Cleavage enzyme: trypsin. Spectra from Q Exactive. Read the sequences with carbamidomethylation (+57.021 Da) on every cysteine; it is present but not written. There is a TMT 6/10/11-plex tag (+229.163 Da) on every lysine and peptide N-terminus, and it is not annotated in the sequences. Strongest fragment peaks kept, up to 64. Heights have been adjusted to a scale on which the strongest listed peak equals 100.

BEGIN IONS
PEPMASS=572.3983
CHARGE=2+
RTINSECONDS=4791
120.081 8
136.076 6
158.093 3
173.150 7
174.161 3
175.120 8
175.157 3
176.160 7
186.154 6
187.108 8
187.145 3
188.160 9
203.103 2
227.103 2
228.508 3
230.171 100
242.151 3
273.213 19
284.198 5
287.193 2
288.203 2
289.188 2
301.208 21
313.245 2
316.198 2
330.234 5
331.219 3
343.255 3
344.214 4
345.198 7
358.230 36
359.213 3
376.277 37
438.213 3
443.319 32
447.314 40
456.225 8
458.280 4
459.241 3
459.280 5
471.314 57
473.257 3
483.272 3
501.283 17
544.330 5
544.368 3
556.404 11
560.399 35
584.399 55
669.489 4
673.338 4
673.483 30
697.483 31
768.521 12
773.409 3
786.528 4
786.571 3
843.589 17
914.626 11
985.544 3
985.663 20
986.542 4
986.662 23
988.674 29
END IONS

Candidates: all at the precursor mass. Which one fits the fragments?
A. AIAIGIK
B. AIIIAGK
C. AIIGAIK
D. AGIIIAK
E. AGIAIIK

Answer: D
Matching b and y ions: 5 for A, 4 for B, 6 for C, 12 for D and 8 for E.

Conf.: high
Fragment assignments: tag ion 230.171; a1 273.213; int GII 284.198; b1 301.208; a2 330.234; b2 358.230; y1 376.277; a3 443.319; y2 447.314; b3 471.314; a4 556.404; y3 560.399; b4 584.399; a5 669.489; y4 673.483; b5 697.483; b6 768.521; y5 786.571; y6 843.589